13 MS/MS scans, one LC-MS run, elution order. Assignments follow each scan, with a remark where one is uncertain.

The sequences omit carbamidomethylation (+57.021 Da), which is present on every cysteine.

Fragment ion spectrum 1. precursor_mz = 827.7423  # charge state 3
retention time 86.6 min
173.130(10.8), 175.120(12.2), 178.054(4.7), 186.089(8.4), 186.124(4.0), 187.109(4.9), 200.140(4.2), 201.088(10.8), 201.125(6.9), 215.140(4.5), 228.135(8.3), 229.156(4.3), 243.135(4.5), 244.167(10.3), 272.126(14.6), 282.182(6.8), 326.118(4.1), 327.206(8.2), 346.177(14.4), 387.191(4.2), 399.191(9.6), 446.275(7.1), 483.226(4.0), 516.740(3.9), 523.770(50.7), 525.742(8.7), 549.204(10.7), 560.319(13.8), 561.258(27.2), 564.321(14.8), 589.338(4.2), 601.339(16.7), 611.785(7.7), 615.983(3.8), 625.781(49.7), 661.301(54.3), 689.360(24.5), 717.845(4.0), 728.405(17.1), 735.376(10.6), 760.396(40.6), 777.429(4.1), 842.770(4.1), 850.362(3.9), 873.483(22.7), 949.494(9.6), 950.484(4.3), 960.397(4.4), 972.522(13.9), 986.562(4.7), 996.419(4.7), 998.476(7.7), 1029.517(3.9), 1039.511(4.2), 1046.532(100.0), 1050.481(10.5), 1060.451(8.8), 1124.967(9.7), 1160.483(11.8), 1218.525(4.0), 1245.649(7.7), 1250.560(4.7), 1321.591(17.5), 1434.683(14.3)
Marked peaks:
y5 564.321
y7 +NV 777.429
y9 +GD 949.494
y10 +P 1046.532
y10++ 523.770
b2 +SV 187.109
b7 850.362
b9 +SL 1050.481
b9++ 525.742
b10++ +A 561.258
b11 +E 1250.560
b11++ 625.781
b12 +A 1321.591
b12++ 661.301
b13 +L 1434.683
b13++ 717.845
y2-NH3 229.156
y7-NH3 760.396
y10-NH3 1029.517
b9-H2O++ 516.740
internal SL-CO 173.130
internal AE 201.088
internal SL 201.125
internal AEA 272.126
internal ALP 282.182
internal PGDNV 483.226
Candidates:
#1 SVEMHHESLAEALPGDNVGFNVK selected as M+1 (90%)
Modifications: none | Matched intensity: 59% | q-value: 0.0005 | Residues whose order the peaks leave open: S1-V2, E3-E7, S8-L9, G15-D16, N17-V18, G19-K23

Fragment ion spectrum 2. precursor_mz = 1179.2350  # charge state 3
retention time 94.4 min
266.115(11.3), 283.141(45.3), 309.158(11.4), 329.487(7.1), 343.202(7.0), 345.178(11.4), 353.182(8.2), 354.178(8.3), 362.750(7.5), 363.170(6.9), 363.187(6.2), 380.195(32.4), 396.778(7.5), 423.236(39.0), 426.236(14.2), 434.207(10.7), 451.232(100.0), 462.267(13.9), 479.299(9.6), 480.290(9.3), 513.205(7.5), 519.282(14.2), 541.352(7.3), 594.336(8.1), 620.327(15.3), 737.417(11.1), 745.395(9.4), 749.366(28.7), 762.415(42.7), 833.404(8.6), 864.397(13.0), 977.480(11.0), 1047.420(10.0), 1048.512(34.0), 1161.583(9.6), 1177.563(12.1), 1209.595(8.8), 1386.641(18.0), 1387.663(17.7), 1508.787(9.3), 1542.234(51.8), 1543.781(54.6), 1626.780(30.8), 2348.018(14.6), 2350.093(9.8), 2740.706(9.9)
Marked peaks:
y3 +ESK 363.187
y5 +GV 519.282
y6 +T 620.327
y7 +E 749.366
y8 +D 864.397
y9 +I 977.480
y10 +A 1048.512
y11 +E 1177.563
y25++ 1386.641
y28++ +PTI 1542.234
b3 +APN 283.141
b4 +P 380.195
b5 +A 451.232
b8 +PTI 762.415
b12++ 594.336
y3-H2O 345.178
b3-NH3 266.115
b4-NH3 363.170
b5-NH3 434.207
b8-NH3 745.395
a5 423.236
internal PNP 309.158
internal PEAK 426.236
Candidates:
#1 APNPAPTIPEAKPAVEQEEEEEEAIDETGVESK selected as M+2 (90%)
Modifications: none | Matched intensity: 66% | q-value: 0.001 | Protein's organism: Nematostella vectensis | Residues whose order the peaks leave open: A1-N3, P6-I8, P9-K12, P13-E22, G29-V30, E31-K33

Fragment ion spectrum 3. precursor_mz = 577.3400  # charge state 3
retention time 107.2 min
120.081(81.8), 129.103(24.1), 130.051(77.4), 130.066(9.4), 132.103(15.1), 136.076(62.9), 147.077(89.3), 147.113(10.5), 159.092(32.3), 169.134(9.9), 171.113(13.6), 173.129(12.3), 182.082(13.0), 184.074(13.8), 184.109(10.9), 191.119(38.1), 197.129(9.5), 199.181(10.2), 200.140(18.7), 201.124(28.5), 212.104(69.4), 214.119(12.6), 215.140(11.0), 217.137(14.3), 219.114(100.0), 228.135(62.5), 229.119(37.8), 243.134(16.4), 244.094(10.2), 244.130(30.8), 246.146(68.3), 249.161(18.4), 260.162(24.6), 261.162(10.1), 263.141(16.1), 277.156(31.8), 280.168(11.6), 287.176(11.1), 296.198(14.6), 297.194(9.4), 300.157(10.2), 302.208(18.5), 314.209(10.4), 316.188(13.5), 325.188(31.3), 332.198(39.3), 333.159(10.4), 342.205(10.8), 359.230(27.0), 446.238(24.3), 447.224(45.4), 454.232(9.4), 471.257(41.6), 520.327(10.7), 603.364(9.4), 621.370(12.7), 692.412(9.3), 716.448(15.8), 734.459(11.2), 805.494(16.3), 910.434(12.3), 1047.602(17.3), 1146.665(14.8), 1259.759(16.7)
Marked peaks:
y1 +Q 147.077
y2 +I 260.162
y4 +PN 471.257
b5 520.327
b6 +T 621.370
b7 +I 734.459
b8 +A 805.494
b11 +QGG 1047.602
b12 +V 1146.665
b13 +L 1259.759
y1-NH3 130.051
y2-NH3 243.134
y4-NH3 454.232
b6-H2O 603.364
b7-H2O 716.448
a2 199.181
internal GGV 214.119
internal VTI-H2O 296.198
internal VTI 314.209
internal LPN 325.188
Candidates:
#1 LLHGVTIAQGGVLPNIQ (99%)
Modifications: none | Matched intensity: 29% | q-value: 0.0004 | Residues whose order the peaks leave open: L1-V5, Q9-G11, P14-N15

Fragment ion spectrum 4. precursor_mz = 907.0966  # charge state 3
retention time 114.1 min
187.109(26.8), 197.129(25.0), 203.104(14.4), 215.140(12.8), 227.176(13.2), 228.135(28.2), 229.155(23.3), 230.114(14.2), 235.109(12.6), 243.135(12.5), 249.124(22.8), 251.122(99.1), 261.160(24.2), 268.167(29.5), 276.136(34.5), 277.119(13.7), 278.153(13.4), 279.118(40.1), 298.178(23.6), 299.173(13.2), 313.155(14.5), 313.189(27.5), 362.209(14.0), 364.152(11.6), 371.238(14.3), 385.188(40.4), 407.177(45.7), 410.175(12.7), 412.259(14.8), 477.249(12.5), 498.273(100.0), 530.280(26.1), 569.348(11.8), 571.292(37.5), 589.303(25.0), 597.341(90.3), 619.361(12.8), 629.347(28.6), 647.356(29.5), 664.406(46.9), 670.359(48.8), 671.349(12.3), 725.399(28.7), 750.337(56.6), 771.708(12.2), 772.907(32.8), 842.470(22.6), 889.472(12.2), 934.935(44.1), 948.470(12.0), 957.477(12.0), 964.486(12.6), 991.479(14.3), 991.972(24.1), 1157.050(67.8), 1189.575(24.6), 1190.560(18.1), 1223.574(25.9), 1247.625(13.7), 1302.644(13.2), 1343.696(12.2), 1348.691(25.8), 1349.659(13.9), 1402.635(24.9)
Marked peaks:
y2 +MK 278.153
y8 957.477
y10 +HE 1223.574
y17++ 934.935
y18++ +L 991.479
y21++ +PSF 1157.050
y21+++ 771.708
b2 +MF 279.118
b3 +Q 407.177
a2 251.122
internal QPS 313.155
y18++ isotope 991.972
Candidates:
#1 MFQPSFLGMESAGIHETTYNSIMK (90%)
Modifications: none | Matched intensity: 24% | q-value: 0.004 | Residues whose order the peaks leave open: M1-F2, P4-F6, G8-I14, H15-E16, T17-I22, M23-K24

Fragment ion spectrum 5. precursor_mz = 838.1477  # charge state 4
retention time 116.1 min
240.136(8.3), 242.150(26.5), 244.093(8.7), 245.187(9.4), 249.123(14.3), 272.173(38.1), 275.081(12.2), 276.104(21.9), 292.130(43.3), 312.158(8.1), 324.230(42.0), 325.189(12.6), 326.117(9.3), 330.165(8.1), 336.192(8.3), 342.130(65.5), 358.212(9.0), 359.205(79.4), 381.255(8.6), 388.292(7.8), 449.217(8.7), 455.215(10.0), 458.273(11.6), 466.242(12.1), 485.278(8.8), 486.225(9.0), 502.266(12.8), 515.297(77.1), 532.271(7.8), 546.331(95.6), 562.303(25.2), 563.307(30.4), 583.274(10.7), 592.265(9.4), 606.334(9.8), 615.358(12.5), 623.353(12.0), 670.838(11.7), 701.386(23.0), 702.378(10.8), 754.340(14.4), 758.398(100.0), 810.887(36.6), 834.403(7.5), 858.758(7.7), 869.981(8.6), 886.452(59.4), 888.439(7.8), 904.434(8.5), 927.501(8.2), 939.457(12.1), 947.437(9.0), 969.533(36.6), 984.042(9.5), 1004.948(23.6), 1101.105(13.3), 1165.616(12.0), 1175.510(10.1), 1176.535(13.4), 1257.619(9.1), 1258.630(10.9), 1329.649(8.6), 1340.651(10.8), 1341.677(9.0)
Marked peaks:
y2 +PR 272.173
y3 +S 359.205
y4 +V 458.273
y5 +G 515.297
y6 +W 701.386
y7 +G 758.398
y8 +Q 886.452
y12 1340.651
y12++ 670.838
b4 485.278
b7 +PHD 834.403
b9+++ +GP 330.165
b13++ 754.340
b14++ +L 810.887
b16++ +WS 947.437
b17++ +D 1004.948
b20++ +PED 1175.510
b2-NH3 240.136
b9-NH3++ 486.225
a3 358.212
internal IQ 242.150
internal DPE 342.130
internal VPHD 449.217
internal PEDI 455.215
internal PEDIQ 583.274
Candidates:
#1 KQEVPHDGPMCDLLWSDPEDIQGWGVSPR selected as M+1 (99%)
Modifications: only the fixed ones | Matched intensity: 52% | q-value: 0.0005 | Protein's organism: Nematostella vectensis | Residues whose order the peaks leave open: K1-V4, P5-D7, G8-P9, M10-L13, W15-S16, P18-D20, P28-R29

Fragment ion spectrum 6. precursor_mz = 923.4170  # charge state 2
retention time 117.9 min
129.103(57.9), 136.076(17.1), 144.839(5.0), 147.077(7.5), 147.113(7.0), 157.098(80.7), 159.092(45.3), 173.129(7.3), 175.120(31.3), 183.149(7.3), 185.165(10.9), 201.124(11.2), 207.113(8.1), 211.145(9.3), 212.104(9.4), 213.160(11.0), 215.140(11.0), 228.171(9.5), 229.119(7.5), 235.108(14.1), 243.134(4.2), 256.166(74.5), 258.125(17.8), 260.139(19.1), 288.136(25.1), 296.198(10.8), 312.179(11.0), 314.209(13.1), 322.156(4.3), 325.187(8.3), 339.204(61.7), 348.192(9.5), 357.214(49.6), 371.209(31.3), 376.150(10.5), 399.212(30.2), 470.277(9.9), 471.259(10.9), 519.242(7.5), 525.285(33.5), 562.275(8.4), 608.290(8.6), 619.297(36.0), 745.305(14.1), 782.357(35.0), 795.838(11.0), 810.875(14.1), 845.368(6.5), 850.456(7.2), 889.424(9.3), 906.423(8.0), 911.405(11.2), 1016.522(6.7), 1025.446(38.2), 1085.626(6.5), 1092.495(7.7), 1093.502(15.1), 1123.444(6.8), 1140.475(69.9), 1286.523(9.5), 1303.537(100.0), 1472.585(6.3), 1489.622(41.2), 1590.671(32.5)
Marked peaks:
y1 +R 175.120
y2 +H 312.179
y3 +S 399.212
y4 +Y 562.275
y5 +G 619.297
y6 +Y 782.357
y7 +E 911.405
y8 +N 1025.446
y9 +D 1140.475
y10 +Y 1303.537
y11 +W 1489.622
y12 +T 1590.671
y12++ 795.838
y13++ +V 845.368
b1 +(carb)-L 157.098
b2 +V 256.166
b3 +T 357.214
y9-NH3 1123.444
y10-NH3 1286.523
y11-NH3 1472.585
b3-H2O 339.204
b4-H2O 525.285
a1 129.103
a2 228.171
internal VT-CO 173.129
internal VT 201.124
internal TW-CO 260.139
internal TW 288.136
Imm-Y 136.076
Imm-W 159.092
Candidates:
#1 (carb)-LVTWYDNEYGYSHR (90%)
Modifications: carbamylation on the N-terminus | Matched intensity: 74% | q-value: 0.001 | Protein's organism: Nematostella vectensis | Residues whose order the peaks leave open: none

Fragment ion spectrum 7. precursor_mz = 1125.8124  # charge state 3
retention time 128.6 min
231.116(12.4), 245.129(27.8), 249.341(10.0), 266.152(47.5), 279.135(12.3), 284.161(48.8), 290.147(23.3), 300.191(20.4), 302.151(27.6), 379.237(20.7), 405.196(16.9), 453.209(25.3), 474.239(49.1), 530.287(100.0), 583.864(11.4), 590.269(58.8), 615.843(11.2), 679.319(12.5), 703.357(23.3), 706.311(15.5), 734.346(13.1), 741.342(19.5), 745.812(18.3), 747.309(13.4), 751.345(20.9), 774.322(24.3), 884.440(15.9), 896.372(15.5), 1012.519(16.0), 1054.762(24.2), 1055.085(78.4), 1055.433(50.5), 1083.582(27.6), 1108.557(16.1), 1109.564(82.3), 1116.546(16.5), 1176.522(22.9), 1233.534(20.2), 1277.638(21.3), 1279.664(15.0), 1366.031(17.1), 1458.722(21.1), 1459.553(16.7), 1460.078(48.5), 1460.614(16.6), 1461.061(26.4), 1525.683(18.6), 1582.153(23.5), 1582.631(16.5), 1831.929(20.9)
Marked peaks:
y2 +DR 290.147
y3 +Y 453.209
y4 +H 590.269
y5 +I 703.357
y9 1176.522
y10 +G 1233.534
y12++ +PC 745.812
y13++ +G 774.322
y23++ 1366.031
y25++ +GM 1460.078
y27+++ +PF 1055.085
internal PFG 302.151
Candidates:
#1 VLPFGMSDN(deam)FWEMGDTGPCGPCSEIHYDR (65%)
#2 VLPFGMSDNFWEMGDTGPCGPCSEIHYDR selected as M+1 (25%)
The extra dalton could be deamidation or an isotope peak.
Protein's organism: Nematostella vectensis

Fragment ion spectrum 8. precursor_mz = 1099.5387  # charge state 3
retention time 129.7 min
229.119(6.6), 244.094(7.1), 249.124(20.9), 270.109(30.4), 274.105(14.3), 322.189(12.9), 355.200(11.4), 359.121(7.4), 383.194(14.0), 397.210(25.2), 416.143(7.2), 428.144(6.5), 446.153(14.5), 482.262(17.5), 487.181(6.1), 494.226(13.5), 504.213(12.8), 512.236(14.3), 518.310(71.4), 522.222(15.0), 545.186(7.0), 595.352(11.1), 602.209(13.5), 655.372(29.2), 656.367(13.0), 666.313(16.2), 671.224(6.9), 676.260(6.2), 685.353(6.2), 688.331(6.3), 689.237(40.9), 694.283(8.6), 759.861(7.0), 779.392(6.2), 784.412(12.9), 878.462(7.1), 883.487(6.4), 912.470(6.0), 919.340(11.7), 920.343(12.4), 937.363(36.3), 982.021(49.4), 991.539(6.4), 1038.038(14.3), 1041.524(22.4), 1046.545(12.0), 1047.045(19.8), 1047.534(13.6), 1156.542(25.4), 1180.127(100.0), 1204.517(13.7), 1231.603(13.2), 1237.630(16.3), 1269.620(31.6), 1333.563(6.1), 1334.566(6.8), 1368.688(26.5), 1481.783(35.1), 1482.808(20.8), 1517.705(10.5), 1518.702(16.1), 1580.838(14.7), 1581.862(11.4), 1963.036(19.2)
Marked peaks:
y2 +FR 322.189
y4 +PV 518.310
y5 +H 655.372
y6 +E 784.412
y7 +Q 912.470
y8 +E 1041.524
y9 +D 1156.542
y10 +L 1269.620
y11 +V 1368.688
y12 +I 1481.783
y13 +V 1580.838
y17 1963.036
y17++ 982.021
y18++ +E 1046.545
y21++ +PGI 1180.127
y22++ +D 1237.630
b2 +TF 249.124
b5 +SGE 522.222
b9 937.363
b12 +PGI 1204.517
b13 +E 1333.563
y18-NH3++ 1038.038
b5-H2O 504.213
b7-H2O 676.260
b9-H2O 919.340
b9-NH3 920.343
a5 494.226
internal DI 229.119
internal DQ 244.094
internal DPG 270.109
internal SGE 274.105
internal DQD 359.121
internal DPGI 383.194
internal PGIE 397.210
internal GDQD 416.143
internal PGDIV 482.262
y18++ isotope 1047.045
b13 isotope 1334.566
Candidates:
#1 TFSGEGDQDPGIEPGDIVIVLDEQEHPVFR selected as M+1 (99%)
Modifications: none | Matched intensity: 73% | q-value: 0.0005 | Protein's organism: Nematostella vectensis | Residues whose order the peaks leave open: T1-F2, S3-E5, G6-Q8, P10-I12, P14-I17, P27-V28, F29-R30

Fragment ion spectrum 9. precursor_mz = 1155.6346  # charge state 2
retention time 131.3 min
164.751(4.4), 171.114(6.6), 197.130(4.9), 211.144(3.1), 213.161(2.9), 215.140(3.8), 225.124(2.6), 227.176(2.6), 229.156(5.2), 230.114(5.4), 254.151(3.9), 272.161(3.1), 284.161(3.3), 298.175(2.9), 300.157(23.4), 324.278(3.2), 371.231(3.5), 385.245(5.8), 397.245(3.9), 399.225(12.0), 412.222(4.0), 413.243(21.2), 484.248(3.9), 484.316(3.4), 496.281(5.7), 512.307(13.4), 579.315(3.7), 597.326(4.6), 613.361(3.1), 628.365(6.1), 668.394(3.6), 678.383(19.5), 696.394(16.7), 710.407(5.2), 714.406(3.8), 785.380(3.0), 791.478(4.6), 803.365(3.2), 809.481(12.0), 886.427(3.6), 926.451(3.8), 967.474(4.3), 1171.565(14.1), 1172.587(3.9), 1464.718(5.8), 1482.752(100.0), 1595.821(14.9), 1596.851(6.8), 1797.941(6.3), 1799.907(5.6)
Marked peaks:
y8 967.474
y10 +GF 1171.565
y13 +PTI 1482.752
y14 +I 1595.821
y16 +TT 1797.941
b2 +LG 171.114
b3 +E 300.157
b4 +I 413.243
b5 +V 512.307
b6 +T 613.361
b7 +T 714.406
b7-H2O 696.394
b8-H2O 809.481
a3 272.161
a4 385.245
a5 484.316
internal TI-H2O 197.130
internal IP 211.144
internal IV 213.161
internal TI 215.140
internal GEIV 399.225
Candidates:
#1 LGEIVTTIPTIGFNVESVEYK selected as M+1 (90%)
Modifications: none | Matched intensity: 67% | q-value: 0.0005 | Residues whose order the peaks leave open: L1-G2, P9-I11, G12-F13, N14-K21

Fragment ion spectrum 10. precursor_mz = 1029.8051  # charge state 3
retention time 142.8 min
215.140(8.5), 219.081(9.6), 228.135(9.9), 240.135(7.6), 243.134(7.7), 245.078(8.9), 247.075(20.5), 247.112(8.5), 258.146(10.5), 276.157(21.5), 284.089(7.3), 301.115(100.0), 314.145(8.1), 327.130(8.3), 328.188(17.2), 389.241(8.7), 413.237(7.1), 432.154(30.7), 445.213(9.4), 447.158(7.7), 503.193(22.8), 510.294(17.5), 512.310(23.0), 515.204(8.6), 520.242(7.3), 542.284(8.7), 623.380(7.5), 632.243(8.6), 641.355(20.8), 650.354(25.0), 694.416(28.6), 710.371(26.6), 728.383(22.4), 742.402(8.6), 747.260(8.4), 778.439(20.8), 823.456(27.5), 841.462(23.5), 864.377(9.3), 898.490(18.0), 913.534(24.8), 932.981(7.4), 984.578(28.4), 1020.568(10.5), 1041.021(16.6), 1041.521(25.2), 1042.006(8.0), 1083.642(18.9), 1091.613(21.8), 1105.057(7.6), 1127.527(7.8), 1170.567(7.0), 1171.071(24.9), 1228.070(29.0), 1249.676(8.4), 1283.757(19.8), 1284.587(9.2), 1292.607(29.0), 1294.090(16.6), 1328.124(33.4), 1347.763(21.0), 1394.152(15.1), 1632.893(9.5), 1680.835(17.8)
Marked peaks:
y2 +EK 276.157
y3 +I 389.241
y5 +FN 650.354
y8 +LEK 1020.568
y9 +A 1091.613
y14 1680.835
y16++ +AI 932.981
y18++ +TD 1041.021
y19++ +Q 1105.057
y20++ +M 1170.567
y21++ +D 1228.070
y22++ +E 1292.607
y23++ +A 1328.124
b3 +NAD 301.115
b4 +M 432.154
b5 +A 503.193
b6 +E 632.243
b7 +D 747.260
y2-H2O 258.146
b3-NH3 284.089
internal IE-CO 215.140
internal DM-CO 219.081
internal NI 228.135
internal IE 243.134
internal ED 245.078
internal DM 247.075
internal DMAE 447.158
y18++ isotope 1041.521
y20++ isotope 1171.071
Candidates:
#1 NADMAEDMQTDAIECATQALEKFNIEK selected as M+1 (99%)
Modifications: only the fixed ones | Matched intensity: 51% | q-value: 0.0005 | Protein's organism: Nematostella vectensis | Residues whose order the peaks leave open: N1-D3, T10-D11, A12-I13, E14-Q18, L20-K22, F23-N24, E26-K27

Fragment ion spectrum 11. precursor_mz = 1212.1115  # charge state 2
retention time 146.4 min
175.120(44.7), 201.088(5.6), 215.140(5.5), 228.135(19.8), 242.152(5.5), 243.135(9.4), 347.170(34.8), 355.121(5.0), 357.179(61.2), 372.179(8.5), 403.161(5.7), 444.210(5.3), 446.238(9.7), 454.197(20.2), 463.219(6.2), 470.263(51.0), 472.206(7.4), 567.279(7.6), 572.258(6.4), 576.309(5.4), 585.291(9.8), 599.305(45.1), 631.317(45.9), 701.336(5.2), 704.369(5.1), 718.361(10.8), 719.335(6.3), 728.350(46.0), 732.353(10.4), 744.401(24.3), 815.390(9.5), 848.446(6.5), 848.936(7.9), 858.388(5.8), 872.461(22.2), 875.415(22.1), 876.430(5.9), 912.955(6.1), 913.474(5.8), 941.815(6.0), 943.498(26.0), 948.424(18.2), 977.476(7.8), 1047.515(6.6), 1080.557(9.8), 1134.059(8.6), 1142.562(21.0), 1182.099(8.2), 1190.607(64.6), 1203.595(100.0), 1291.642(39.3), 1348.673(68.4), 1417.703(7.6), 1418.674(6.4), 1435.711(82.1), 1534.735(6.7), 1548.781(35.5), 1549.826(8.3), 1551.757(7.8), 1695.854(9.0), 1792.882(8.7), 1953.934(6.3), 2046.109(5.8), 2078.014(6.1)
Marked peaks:
y1 +R 175.120
y3 +GD 347.170
y4 +V 446.238
y6 +GQ 631.317
y7 +I 744.401
y8 +Q 872.461
y9 +A 943.498
y10 +H 1080.557
y12 +PN 1291.642
y13 +G 1348.673
y14 +S 1435.711
y14++ 718.361
y15 +I 1548.781
y16 +F 1695.854
y16++ 848.446
y17++ +E 912.955
y18 +E 1953.934
y18++ 977.476
y21++ +AEL 1134.059
b2 +(carb)-LA 228.135
b3 +E 357.179
b4 +L 470.263
b5 +E 599.305
b6 +E 728.350
b7 +F 875.415
b14 1551.757
b16 +QI 1792.882
y14-H2O 1417.703
y14-NH3 1418.674
b13-NH3++ 732.353
b14-NH3 1534.735
p-NH3++ 1203.595
internal AE 201.088
internal EL-CO 215.140
internal QI 242.152
internal EL 243.135
internal ELE 372.179
Candidates:
#1 (carb)-LAELEEFISGPNHAQIGQVGDR (90%)
Modifications: carbamylation on the N-terminus | Matched intensity: 77% | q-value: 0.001 | Protein's organism: Nematostella vectensis | Residues whose order the peaks leave open: P11-N12, G17-Q18, G20-D21

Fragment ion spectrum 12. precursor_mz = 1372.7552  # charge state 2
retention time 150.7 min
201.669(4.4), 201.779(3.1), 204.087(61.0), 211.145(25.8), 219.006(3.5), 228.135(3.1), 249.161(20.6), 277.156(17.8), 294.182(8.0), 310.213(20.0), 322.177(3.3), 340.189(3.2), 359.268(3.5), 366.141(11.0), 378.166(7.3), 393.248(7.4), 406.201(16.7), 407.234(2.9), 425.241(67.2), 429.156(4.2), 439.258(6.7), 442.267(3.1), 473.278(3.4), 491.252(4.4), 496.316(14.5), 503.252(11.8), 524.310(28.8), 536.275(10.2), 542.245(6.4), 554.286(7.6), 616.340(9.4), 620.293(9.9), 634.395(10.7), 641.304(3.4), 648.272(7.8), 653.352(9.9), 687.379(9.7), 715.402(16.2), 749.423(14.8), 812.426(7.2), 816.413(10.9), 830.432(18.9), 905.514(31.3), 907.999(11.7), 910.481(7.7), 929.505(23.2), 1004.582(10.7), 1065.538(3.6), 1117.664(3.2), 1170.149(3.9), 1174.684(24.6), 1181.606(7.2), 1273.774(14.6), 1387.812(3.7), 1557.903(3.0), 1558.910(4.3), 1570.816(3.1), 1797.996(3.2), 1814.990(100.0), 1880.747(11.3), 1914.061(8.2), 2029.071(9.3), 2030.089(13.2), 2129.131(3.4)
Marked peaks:
y3 +LVK 359.268
y5 +QF 634.395
y6 +D 749.423
y8 +GV 905.514
y9 +V 1004.582
y10 +L 1117.664
y11 +G 1174.684
y15 1557.903
y17 +PC 1814.990
y17++ 907.999
y18 +V 1914.061
y19 +D 2029.071
b2 +YI 277.156
b3 +E 406.201
b4 +P 503.252
b5 +I 616.340
b6 +V 715.402
b7 +D 830.432
b8 +V 929.505
b7-H2O 812.426
a2 249.161
internal PI 211.145
internal NI 228.135
internal PIV 310.213
internal IEP-H2O 322.177
internal IEP 340.189
internal PIVD 425.241
internal PCGN 429.156
internal EPIV 439.258
internal PIVDV 524.310
internal PCGNI 542.245
y15 isotope 1558.910
y19 isotope 2030.089
Candidates:
#1 YIEPIVDVPCGNIVGLVGVDQFLVK selected as M+1 (99%)
Modifications: only the fixed ones | Matched intensity: 68% | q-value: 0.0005 | Protein's organism: Nematostella vectensis | Residues whose order the peaks leave open: Y1-I2, P9-C10, G11-V14, G18-V19, Q21-F22, L23-K25

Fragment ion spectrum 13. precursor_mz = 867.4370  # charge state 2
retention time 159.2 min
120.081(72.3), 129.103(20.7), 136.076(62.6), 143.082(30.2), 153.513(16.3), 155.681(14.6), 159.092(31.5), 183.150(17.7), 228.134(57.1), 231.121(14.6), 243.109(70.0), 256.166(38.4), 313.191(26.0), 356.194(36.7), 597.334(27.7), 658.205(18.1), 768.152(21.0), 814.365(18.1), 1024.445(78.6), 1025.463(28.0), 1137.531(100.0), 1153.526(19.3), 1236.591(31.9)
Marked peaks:
y9 1024.445
y10 +L 1137.531
y11 +V 1236.591
b1 +(carb)-V 143.082
b2 +I 256.166
b5 +NQV 597.334
y1-H2O 129.103
internal INQ 356.194
Candidates:
#1 (carb)-VINQVLTEMDGMNVK (25%)

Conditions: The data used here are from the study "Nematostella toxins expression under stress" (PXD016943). Biological source: Nematostella vectensis. Digestion enzyme: trypsin. Mass spectrometer: Q Exactive. Fragmentation method: HCD.